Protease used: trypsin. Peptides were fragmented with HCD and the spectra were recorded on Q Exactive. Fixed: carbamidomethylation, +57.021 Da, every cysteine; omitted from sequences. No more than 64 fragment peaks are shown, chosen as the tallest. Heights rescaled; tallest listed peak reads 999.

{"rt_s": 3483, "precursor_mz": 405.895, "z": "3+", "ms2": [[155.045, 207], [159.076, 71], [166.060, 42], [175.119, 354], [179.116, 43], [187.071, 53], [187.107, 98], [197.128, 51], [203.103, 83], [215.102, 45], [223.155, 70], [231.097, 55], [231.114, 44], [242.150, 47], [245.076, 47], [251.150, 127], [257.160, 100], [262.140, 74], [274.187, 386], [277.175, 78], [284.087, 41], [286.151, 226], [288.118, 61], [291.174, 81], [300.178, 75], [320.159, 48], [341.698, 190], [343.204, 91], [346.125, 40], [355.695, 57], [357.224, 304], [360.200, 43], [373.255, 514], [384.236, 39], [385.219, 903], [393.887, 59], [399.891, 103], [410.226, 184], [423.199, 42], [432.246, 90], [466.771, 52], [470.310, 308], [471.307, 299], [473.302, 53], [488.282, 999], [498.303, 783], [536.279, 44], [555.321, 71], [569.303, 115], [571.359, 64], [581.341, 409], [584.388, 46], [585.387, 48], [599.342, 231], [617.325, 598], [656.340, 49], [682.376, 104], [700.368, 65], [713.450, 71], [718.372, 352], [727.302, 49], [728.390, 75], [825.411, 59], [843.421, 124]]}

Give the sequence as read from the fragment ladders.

The precursor ion at m/z 405.895 carries charge 3+, so its neutral mass is 1214.663 Da.

From a start of water plus a proton (19.018), the y ions read from the C-terminal end:
y1 175.119: +156.101 = R
y2 274.187: +99.068 = V
y3 373.255: +99.068 = V
y4 488.282: +115.027 = D
y5 617.325: +129.043 = E
y6 718.372: +101.047 = T
Remainder from the last y ion to MH+: 497.30 = residues left unassigned

The b ions, taken from the N-terminus, build up from a proton (1.007):
b2 286.151: +285.144 = a gap consistent with E + R, or V + W
b3 385.219: +99.068 = V
b4 498.303: +113.084 = L/I
b6 728.390: +230.087 = a gap consistent with E + T
b7 843.421: +115.031 = D
What is left from the last b ion to MH+ less water: 354.24 = residues left unassigned

Combined: [285.144]VLTEDVVR. These steps give only the mass of each gap. Leu and Ile weigh the same, so both are written L.

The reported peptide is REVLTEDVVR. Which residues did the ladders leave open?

285.144: RE, 285.144 by calculation
Total: 1214.662 Da calculated, 1214.663 Da from the precursor.

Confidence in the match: 0.99
What each peak is: 175.119 = y1, 274.187 = y2, 373.255 = y3, 488.282 = y4, 617.325 = y5, 718.372 = y6, 286.151 = b2, 385.219 = b3, 498.303 = b4, 300.178 = b5^2, 728.390 = b6, 843.421 = b7, 257.160 = y2-17, 700.368 = y6-18, 581.341 = b5-18, 291.174 = b5-18^2, 355.695 = b6-18^2, 825.411 = b7-18, 357.224 = a3, 470.310 = a4, 399.891 = prec-18^3, 187.107 = DV-28 internal, 203.103 = TE-28 internal, 215.102 = DV internal, 231.097 = TE internal, 245.076 = ED internal, 346.125 = TED internal